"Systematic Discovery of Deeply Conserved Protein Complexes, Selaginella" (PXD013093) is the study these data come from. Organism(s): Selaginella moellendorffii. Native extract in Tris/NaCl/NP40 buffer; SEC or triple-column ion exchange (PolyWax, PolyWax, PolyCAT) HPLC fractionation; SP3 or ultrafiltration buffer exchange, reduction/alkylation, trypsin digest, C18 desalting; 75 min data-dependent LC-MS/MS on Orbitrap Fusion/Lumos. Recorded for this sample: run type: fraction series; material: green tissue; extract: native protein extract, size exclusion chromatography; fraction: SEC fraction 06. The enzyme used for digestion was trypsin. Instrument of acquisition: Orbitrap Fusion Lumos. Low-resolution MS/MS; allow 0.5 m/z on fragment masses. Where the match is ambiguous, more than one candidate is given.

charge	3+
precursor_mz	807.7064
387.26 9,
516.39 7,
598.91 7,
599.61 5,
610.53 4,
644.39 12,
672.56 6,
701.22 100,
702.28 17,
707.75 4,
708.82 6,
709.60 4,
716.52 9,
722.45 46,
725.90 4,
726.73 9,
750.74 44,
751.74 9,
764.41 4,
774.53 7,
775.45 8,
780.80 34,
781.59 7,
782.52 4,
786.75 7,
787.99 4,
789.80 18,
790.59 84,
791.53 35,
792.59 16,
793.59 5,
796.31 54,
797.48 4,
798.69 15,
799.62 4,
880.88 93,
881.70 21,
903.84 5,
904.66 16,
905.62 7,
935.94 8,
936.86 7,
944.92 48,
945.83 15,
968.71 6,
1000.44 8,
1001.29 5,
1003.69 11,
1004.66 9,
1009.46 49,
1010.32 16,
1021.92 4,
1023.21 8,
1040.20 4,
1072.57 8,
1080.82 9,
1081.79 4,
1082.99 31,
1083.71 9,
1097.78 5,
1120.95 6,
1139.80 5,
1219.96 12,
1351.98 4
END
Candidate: EQM[+15.9949]EQFLVGFVEGYAGDKDSR - very high, 99%
Theoretical neutral mass: 2420.0954 Da
Precursor mass error: +0.8 ppm
Share of listed intensity explained: 43%
Bonds covered: 10 of 20
Measured neutral mass: 2420.097 Da
Order not shown by the fragments: E1-Q2, F6-L7, V11-K18, S20-R21
Labelled peaks:
598.91 y11^2+
672.56 y12^2+
701.22 y13^2+
750.74 y14^2+
880.88 y16^2+
944.92 y17^2+
1009.46 y18^2+
1082.99 y19^2+
722.45 y19^3+
1023.21 b18^2+
1080.82 b19^2+
387.26 b3-18